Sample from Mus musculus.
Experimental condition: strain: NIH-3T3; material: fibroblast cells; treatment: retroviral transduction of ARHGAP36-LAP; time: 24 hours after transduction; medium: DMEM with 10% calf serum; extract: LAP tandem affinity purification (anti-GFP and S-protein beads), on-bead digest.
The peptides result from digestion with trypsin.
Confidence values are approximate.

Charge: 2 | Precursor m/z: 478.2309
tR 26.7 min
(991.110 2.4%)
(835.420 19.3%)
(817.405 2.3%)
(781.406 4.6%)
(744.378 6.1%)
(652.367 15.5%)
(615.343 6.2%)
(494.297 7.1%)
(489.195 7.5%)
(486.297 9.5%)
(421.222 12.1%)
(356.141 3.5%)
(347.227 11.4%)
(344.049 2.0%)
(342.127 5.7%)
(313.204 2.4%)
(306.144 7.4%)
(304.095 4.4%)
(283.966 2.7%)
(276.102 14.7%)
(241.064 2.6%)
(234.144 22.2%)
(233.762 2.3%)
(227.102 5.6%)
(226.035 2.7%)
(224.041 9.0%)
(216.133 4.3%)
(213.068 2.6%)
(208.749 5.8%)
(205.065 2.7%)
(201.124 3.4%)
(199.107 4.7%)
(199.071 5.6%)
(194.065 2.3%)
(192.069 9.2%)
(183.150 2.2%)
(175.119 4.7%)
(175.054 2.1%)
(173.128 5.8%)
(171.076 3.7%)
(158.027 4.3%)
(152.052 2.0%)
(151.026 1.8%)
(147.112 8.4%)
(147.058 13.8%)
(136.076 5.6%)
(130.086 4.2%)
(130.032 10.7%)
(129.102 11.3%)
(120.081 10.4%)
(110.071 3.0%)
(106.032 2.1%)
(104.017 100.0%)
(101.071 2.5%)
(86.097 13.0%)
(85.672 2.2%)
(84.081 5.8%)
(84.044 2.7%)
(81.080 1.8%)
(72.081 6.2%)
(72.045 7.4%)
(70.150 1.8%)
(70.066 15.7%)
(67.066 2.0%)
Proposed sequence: C(pam)ESAFLSK (0.99)
Elemental formula: C41H66N10O14S
Calculated monoisotopic mass: 954.4481 Da
Error: -0.9 ppm
Cleavages seen: 6 of 7
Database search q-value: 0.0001
From protein: Large ribosomal subunit protein eL24 (Rpl24, Q8BP67)
Residues: 36-43
Precursor neutral mass: 954.447 Da
Stretches of unproven order: S3-A4
Ions assigned: imm E-18 84.044; imm K-17 84.081; imm L/I 86.097; imm F 120.081; y1-18 129.102; y1-17 130.086; a1 147.058; y1 147.112; y2-18 216.133; y2 234.144; a2 276.102; b2 304.095; internal SAF 306.144; y3 347.227; y4 494.297; y6 652.367; y7 781.406